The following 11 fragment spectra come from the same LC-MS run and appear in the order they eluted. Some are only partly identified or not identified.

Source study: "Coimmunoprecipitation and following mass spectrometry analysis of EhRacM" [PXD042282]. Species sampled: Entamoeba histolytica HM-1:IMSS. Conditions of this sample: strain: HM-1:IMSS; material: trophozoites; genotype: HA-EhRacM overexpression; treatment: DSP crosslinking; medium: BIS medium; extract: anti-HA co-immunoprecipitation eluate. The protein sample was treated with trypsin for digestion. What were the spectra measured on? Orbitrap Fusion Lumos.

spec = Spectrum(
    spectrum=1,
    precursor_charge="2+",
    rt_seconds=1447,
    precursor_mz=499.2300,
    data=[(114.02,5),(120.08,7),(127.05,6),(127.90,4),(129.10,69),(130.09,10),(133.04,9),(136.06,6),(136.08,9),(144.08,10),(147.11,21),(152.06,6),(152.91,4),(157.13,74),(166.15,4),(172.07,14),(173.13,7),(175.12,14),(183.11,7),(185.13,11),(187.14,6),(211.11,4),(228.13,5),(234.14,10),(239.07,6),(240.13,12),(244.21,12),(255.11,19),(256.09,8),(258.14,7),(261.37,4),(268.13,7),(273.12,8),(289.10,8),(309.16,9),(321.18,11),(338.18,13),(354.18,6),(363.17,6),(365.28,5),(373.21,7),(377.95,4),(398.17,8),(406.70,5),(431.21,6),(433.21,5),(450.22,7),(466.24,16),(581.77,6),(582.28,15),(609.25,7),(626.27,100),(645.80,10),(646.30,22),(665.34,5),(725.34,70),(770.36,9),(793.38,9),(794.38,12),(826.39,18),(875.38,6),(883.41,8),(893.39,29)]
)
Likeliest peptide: NGTVC[+57.0215]QYR
Posterior probability: 99%
Formula: C40H64N14O14S
Bonds covered: 7 of 7
Source protein: MIB/HERC2 domain-containing protein (EHI_188760, C4M2U3)
Observed mass: 996.445 Da
Assigned peaks:
mz,ion
133.04,imm C(cam)
136.08,imm Y
144.08,a2
172.07,b2
175.12,y1
240.13,int. GTV-H2O
255.11,b3-H2O
256.09,b3-NH3
258.14,int. GTV
273.12,b3
338.18,y2
354.18,b4-H2O
363.17,y5++
433.21,y7-H2O++
466.24,y3
609.25,y4-NH3
626.27,y4
725.34,y5
826.39,y6
883.41,y7

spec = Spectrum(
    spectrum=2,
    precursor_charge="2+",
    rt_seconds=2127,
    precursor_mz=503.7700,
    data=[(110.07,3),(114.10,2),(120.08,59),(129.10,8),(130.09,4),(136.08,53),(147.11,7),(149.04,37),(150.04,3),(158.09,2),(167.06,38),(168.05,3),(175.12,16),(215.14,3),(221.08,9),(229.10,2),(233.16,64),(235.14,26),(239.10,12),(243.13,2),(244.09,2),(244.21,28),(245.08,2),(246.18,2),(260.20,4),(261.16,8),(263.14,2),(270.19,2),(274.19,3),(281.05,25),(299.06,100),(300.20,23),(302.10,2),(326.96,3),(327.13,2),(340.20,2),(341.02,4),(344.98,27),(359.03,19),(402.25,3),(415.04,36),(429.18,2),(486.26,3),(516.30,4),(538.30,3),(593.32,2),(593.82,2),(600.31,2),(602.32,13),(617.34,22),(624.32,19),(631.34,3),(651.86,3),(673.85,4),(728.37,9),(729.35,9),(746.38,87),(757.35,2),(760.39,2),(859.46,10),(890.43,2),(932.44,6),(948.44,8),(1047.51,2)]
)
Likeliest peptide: FIENTQVR
Posterior probability: 99%
Formula: C44H71N13O14
Bonds covered: 6 of 7
Source protein: Serine/threonine-protein phosphatase (EHI_069970, C4MA62)
Observed mass: 1005.525 Da
Assigned peaks:
mz,ion
120.08,imm F
158.09,y1-NH3
175.12,y1
233.16,a2
261.16,b2
274.19,y2
402.25,y3
600.31,y5-NH3
617.34,y5
728.37,y6-H2O
729.35,y6-NH3
746.38,y6
859.46,y7

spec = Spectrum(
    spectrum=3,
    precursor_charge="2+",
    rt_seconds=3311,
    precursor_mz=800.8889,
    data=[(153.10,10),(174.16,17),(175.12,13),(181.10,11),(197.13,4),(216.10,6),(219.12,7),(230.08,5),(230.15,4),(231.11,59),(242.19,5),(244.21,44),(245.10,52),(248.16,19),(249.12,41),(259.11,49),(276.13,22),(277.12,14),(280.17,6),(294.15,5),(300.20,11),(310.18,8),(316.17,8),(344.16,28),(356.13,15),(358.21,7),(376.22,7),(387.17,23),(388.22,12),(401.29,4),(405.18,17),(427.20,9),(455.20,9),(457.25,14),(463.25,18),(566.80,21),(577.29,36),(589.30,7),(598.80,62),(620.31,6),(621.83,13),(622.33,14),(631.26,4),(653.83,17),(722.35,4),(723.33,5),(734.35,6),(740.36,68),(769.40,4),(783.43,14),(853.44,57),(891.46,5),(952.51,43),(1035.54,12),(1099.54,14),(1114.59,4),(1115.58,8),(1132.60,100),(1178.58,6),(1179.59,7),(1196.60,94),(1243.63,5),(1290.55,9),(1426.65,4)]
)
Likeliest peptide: EFQPM[+15.9949]VLYNSQTK
Posterior probability: 99%
Formula: C71H109N17O23S
Bonds covered: 10 of 12
Source protein: PIWI, putative (EHI_125650, C4LVV2)
Observed mass: 1599.763 Da
Assigned peaks:
mz,ion
216.10,int. SQ
230.15,y2-H2O
245.10,int. PM[+15.9949]
248.16,y2
249.12,a2
259.11,b2-H2O
276.13,int. FQ
277.12,b2
344.16,int. PM[+15.9949]V
358.21,y3-H2O
376.22,y3
387.17,b3-H2O
405.18,b3
457.25,int. PM[+15.9949]VL
463.25,y4
566.80,y10-CH4SO++
577.29,y5
598.80,y10++
620.31,int. PM[+15.9949]VLY
631.26,b5-H2O
653.83,y11-H2O++
722.35,y6-H2O
723.33,y6-NH3
734.35,int. PM[+15.9949]VLYN
740.36,y6
853.44,y7
952.51,y8
1035.54,y9-CH4SO
1099.54,y9
1132.60,y10-CH4SO
1178.58,y10-H2O
1179.59,y10-H2O iso1
1196.60,y10

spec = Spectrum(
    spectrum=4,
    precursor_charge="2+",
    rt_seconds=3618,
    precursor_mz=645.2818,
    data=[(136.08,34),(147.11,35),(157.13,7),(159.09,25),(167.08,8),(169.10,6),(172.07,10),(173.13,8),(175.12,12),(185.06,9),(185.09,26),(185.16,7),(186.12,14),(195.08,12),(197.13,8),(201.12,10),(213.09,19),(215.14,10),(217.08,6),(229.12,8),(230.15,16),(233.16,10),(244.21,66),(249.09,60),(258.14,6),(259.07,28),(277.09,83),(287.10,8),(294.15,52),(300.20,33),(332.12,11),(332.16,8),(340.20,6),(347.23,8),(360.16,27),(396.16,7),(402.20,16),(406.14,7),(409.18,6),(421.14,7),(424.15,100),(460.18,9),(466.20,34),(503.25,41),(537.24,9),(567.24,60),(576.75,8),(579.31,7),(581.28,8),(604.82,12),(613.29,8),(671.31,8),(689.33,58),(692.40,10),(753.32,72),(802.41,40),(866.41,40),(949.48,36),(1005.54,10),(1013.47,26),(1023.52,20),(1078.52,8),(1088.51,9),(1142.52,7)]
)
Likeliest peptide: M[+15.9949]EFLWTGDM[+15.9949]K
Posterior probability: 99%
Formula: C57H84N12O18S2
Bonds covered: 9 of 9
Source protein: NAD-dependent epimerase/dehydratase domain-containing protein (EHI_098800, C4M882)
Observed mass: 1288.549 Da
Assigned peaks:
mz,ion
147.11,y1
159.09,imm W
213.09,b2-CH4SO
230.15,y2-CH4SO
249.09,a2
259.07,b2-H2O
277.09,b2
294.15,y2
360.16,b3-CH4SO
396.16,a3
402.20,y4-CH4SO
406.14,b3-H2O
409.18,y3
421.14,int. TGDM[+15.9949]
424.15,b3
460.18,int. WTGD
466.20,y4
503.25,y5-CH4SO
537.24,b4
567.24,y5
613.29,precursor-CH4SO++
689.33,y6-CH4SO
753.32,y6
802.41,y7-CH4SO
866.41,y7
949.48,y8-CH4SO
1013.47,y8
1078.52,y9-CH4SO
1142.52,y9

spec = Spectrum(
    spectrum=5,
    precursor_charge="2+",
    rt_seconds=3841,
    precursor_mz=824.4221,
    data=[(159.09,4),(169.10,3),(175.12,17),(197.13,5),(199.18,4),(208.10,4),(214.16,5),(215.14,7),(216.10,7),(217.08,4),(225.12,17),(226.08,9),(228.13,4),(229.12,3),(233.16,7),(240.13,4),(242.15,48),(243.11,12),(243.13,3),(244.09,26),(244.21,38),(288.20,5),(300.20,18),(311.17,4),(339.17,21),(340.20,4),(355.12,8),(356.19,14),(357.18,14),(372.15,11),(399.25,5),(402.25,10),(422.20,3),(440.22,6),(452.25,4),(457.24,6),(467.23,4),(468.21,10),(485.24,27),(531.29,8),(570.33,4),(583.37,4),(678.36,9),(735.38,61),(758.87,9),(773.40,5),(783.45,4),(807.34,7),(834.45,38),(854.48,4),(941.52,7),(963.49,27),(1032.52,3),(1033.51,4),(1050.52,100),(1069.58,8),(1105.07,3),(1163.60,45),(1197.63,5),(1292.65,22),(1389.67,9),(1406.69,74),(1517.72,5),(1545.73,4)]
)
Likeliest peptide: IQNEISEVGFENIR
Posterior probability: 99%
Formula: C71H114N20O25
Bonds covered: 12 of 13
Source protein: Inositol polyphosphate 5-phosphatase, putative (EHI_160860, C4M2Q4)
Observed mass: 1646.830 Da
Assigned peaks:
mz,ion
175.12,y1
214.16,a2
215.14,int. EI-CO
216.10,int. NE-CO
217.08,int. SE
225.12,b2-NH3
226.08,int. NE-H2O
228.13,int. NI
229.12,int. EV
242.15,b2
243.11,int. QN
243.13,int. EI
244.09,int. NE
288.20,y2
339.17,b3-NH3
356.19,b3
357.18,int. NEI
372.15,int. QNE
402.25,y3
457.24,a4
467.23,b4-H2O
468.21,b4-NH3
485.24,b4
531.29,y4
678.36,y5
735.38,y6
758.87,y13-H2O++
834.45,y7
963.49,y8
1032.52,y9-H2O
1050.52,y9
1163.60,y10
1292.65,y11
1389.67,y12-NH3
1406.69,y12
1517.72,y13-NH3

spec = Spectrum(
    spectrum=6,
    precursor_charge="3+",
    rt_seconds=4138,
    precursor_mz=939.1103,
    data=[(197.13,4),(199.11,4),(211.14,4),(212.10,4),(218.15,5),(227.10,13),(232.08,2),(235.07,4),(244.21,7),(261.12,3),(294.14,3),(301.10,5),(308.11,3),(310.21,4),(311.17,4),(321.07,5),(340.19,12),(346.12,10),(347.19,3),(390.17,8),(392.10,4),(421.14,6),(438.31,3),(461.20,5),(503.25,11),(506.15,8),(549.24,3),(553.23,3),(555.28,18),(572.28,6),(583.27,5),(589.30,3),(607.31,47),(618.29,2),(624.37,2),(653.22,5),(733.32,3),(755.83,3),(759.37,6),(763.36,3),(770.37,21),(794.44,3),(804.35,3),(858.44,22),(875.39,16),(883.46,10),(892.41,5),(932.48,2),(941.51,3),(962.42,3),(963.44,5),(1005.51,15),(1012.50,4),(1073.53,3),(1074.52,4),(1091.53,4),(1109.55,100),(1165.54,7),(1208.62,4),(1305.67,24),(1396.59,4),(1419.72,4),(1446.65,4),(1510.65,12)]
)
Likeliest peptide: SM[+15.9949]GEKPIVFC[+57.0215]C[+57.0215]ANPVPEIYPYEAK
Posterior probability: 99%
Formula: C126H191N29O38S3
Bonds covered: 17 of 23
Observed mass: 2814.309 Da
Assigned peaks:
mz,ion
197.13,int. PV
199.11,int. PE-CO
211.14,int. PI
212.10,int. NP
218.15,y2
227.10,int. PE
232.08,int. C[+57.0215]A
235.07,b2
261.12,int. YP
308.11,int. FC[+57.0215]
310.21,int. PIV
311.17,int. NPV
321.07,int. C[+57.0215]C[+57.0215]
340.19,int. PEI
346.12,int. C[+57.0215]AN
347.19,y3
390.17,int. PYE
392.10,int. C[+57.0215]C[+57.0215]A
421.14,b4
438.31,int. KPIV
461.20,int. PYEA
503.25,b9++
506.15,int. C[+57.0215]C[+57.0215]AN
549.24,b5
553.23,int. YPYE
555.28,y9++
583.27,b10++
589.30,y5-H2O
607.31,y5
755.83,b13++
759.37,b7
763.36,int. PEIYPY
770.37,y6
794.44,b8-CH4SO
804.35,b14++
858.44,b8
883.46,y7
941.51,b9-CH4SO
1005.51,b9
1012.50,y8
1091.53,y9-H2O
1109.55,y9
1165.54,b10
1208.62,y10
1305.67,y11
1396.59,b12
1419.72,y12
1446.65,b13-CH4SO
1510.65,b13

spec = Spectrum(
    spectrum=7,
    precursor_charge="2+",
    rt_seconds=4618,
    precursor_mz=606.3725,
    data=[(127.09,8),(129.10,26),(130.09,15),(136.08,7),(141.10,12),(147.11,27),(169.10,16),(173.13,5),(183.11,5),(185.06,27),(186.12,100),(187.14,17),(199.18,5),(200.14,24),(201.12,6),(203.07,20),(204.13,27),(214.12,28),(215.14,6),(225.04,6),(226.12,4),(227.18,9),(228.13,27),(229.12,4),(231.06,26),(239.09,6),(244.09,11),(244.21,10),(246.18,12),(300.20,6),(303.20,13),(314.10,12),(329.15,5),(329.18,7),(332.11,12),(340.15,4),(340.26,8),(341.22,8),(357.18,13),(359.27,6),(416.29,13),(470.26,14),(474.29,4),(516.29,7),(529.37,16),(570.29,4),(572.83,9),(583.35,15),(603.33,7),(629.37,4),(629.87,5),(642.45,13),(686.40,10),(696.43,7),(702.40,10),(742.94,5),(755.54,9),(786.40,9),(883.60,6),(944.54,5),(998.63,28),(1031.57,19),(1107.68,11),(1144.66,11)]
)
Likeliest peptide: NVDQLILLVGK
Posterior probability: 99%
Formula: C55H98N14O16
Bonds covered: 9 of 10
Source protein: Uncharacterized protein (EHI_130720, C4LXF0)
Observed mass: 1210.730 Da
Assigned peaks:
mz,ion
129.10,y1-H2O
130.09,y1-NH3
147.11,y1
186.12,a2
204.13,y2
214.12,b2
303.20,y3
329.15,b3
340.26,int. LIL
357.18,int. DQL
416.29,y4
470.26,int. DQLI
529.37,y5
570.29,b5
642.45,y6
755.54,y7
883.60,y8
998.63,y9
Likely interfering peptide: DDTLNILSNKVEDIVK/3 at m/z 606.00, with b2 231.06, y2 246.18, b3 332.11, y3 359.27, y4 474.29, y5 603.33, y6 702.40, y8 944.54, y9 1031.57, y10 1144.66

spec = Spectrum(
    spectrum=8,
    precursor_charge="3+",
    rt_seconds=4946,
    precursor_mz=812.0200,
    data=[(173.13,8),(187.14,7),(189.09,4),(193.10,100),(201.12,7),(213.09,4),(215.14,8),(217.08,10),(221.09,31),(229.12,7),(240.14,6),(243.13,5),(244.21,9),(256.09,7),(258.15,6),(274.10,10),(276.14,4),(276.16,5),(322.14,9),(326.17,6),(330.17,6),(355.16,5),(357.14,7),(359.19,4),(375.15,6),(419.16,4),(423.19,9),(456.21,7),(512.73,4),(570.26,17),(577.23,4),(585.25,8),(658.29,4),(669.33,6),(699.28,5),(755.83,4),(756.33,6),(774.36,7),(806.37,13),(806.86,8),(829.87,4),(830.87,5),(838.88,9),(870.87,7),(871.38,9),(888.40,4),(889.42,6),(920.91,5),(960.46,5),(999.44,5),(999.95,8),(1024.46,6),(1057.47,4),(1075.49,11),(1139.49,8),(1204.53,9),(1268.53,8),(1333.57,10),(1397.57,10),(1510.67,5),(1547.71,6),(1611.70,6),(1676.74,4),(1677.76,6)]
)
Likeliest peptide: GYTDGTVETLEEDAM[+15.9949]HVFM[+15.9949]EK
Posterior probability: 99%
Formula: C103H156N24O40S2
Bonds covered: 14 of 20
Source protein: Calcium-regulated actin-bundling protein C-terminal domain-containing protein (EHI_103860, C4LVM8)
Observed mass: 2433.038 Da
Assigned peaks:
mz,ion
173.13,int. TV-CO
187.14,int. TL-CO
189.09,int. TD-CO
193.10,a2
201.12,int. TV
215.14,int. TL
217.08,int. TD
221.09,b2
229.12,int. VE
243.13,int. LE
256.09,int. TDG-H2O
258.15,y2-H2O
274.10,int. TDG
276.16,y2
322.14,b3
330.17,int. TVE
359.19,y3-CH4SO
375.15,int. TDGT
419.16,b4-H2O
423.19,y3
512.73,y8++
570.26,y4
577.23,b6-H2O
669.33,y5
699.28,y11++
755.83,y12++
756.33,y12++ iso1
838.88,y14-CH4SO++
870.87,y14++
871.38,y14++ iso1
960.46,y8-CH4SO
999.44,y17++
999.95,y17++ iso1
1024.46,y8
1075.49,y9-CH4SO
1139.49,y9
1204.53,y10-CH4SO
1268.53,y10
1333.57,y11-CH4SO
1397.57,y11
1510.67,y12
1547.71,y13-CH4SO
1611.70,y13
1676.74,y14-CH4SO

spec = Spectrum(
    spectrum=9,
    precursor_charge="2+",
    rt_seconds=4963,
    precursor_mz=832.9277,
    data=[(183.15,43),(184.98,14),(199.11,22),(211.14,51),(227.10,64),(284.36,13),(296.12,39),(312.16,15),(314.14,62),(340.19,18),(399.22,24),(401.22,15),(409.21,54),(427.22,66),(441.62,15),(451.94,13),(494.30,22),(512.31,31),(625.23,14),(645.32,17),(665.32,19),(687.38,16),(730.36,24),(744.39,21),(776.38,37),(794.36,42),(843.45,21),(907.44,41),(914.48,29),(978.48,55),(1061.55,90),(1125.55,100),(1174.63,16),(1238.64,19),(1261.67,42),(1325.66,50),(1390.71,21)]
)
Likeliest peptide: LPESIFAIEEM[+15.9949]LEK
Posterior probability: 99%
Formula: C75H121N15O25S
Bonds covered: 9 of 13
Source protein: Unconventional myosin IB (EHI_110810, C4LUC7)
Observed mass: 1663.841 Da
Assigned peaks:
mz,ion
183.15,a2
199.11,int. PE-CO
211.14,b2
227.10,int. PE
296.12,int. PES-H2O
314.14,int. PES
340.19,b3
399.22,a4
409.21,b4-H2O
427.22,b4
665.32,y5
687.38,b6
730.36,y6-CH4SO
744.39,y13-CH4SO++
776.38,y13++
794.36,y6
843.45,y7-CH4SO
907.44,y7
914.48,y8-CH4SO
978.48,y8
1061.55,y9-CH4SO
1125.55,y9
1174.63,y10-CH4SO
1238.64,y10
1261.67,y11-CH4SO
1325.66,y11
1390.71,y12-CH4SO

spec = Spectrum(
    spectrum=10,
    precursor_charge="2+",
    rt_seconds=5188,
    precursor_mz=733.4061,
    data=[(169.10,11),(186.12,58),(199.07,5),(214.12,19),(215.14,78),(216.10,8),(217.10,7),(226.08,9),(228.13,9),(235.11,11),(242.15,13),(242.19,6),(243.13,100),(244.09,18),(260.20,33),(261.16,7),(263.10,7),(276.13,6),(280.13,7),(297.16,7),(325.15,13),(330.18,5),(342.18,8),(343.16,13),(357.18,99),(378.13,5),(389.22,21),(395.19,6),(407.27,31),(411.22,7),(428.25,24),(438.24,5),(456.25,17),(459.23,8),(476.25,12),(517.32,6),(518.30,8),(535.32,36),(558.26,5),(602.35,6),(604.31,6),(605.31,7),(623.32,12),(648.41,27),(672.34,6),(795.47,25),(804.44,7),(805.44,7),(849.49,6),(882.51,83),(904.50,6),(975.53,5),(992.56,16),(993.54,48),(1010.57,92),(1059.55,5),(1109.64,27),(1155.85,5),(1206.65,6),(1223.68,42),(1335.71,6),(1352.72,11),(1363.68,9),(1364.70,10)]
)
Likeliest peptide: LENVQSFLQFLK
Posterior probability: 99%
Formula: C69H108N16O19
Bonds covered: 10 of 11
Source protein: Rhodanese domain-containing protein (EHI_177300, C4LY34)
Observed mass: 1464.798 Da
Assigned peaks:
mz,ion
186.12,int. NV-CO
214.12,int. NV
215.14,a2
216.10,int. QS
217.10,int. SF-H2O
226.08,int. EN-H2O
228.13,int. VQ
235.11,int. SF
242.15,int. LQ
242.19,y2-H2O
243.13,b2
244.09,int. EN
260.20,y2
261.16,int. FL
276.13,int. QF
325.15,int. ENV-H2O
342.18,int. NVQ
343.16,int. ENV
357.18,b3
389.22,int. FLQ
407.27,y3
428.25,a4
438.24,b4-H2O
456.25,b4
476.25,int. QSFL
517.32,y4-H2O
518.30,y4-NH3
535.32,y4
648.41,y5
795.47,y6
882.51,y7
992.56,y8-H2O
993.54,y8-NH3
1010.57,y8
1059.55,b9
1109.64,y9
1206.65,y10-NH3
1223.68,y10
1352.72,y11

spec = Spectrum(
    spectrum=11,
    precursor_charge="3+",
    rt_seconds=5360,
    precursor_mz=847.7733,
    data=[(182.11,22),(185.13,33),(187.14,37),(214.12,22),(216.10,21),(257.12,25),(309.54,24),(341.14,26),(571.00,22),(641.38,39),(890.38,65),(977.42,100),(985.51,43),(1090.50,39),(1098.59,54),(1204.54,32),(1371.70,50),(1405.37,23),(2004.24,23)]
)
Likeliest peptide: ETQQSALEIAVC[+57.0215]LISQEPHLFK
Posterior probability: 60%
Runners-up: something else (prob. 40%)
Observed mass: 2540.298 Da
Assigned peaks:
mz,ion
341.14,b3-H2O
641.38,y5
985.51,y8
1098.59,y9
1371.70,y11
Likely interfering peptide: TLVEGIEEVAEAVNLSGIDDDAER/3 at m/z 848.75, with y8 890.38, y9 977.42, y10 1090.50, y11 1204.54